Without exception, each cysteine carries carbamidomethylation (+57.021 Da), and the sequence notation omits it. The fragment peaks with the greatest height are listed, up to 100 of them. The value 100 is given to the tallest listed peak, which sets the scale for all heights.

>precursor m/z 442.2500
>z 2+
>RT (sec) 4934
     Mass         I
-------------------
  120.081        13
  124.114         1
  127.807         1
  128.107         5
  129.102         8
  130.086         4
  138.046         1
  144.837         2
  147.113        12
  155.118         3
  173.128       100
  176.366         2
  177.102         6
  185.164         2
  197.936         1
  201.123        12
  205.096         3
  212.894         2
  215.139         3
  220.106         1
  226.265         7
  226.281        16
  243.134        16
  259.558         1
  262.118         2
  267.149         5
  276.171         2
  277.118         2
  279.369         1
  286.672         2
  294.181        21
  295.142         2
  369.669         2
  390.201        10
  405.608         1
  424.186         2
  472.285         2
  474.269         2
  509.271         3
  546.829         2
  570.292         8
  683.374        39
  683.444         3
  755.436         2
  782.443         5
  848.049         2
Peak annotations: 147.113 is y1; 294.181 is y2; 570.292 is y4; 683.374 is y5; 782.443 is y6; 201.123 is b2; 129.102 is y1-18; 130.086 is y1-17; 276.171 is y2-18; 173.128 is a2; 215.139 is int. LE-28; 243.134 is int. LE; 267.149 is int. FF-28; 277.118 is int. EF; 295.142 is int. FF; 390.201 is int. LEF; 424.186 is int. EFF; 120.081 is imm. F
Possible sequences:
- TVLEFFK (prob. 0.98)
Theoretical neutral mass: 882.4851 Da
Error: +0.4 ppm
Matched intensity: 77%
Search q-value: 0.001
Protein: ABC transporter domain-containing protein (CHLRE_11g467781v5, A0A2K3D802)
Location: 461-467
Organism: Chlamydomonas reinhardtii
Stretches of unproven order: E4-F5

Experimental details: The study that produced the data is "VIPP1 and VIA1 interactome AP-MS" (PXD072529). Organisms in this study: Synechocystis sp. PCC 6803 and Chlamydomonas reinhardtii. Conditions of this sample: extract: co-immunoprecipitation eluate, in-gel trypsin digest. The proteins underwent trypsin digestion. The peptide ions were fragmented by HCD.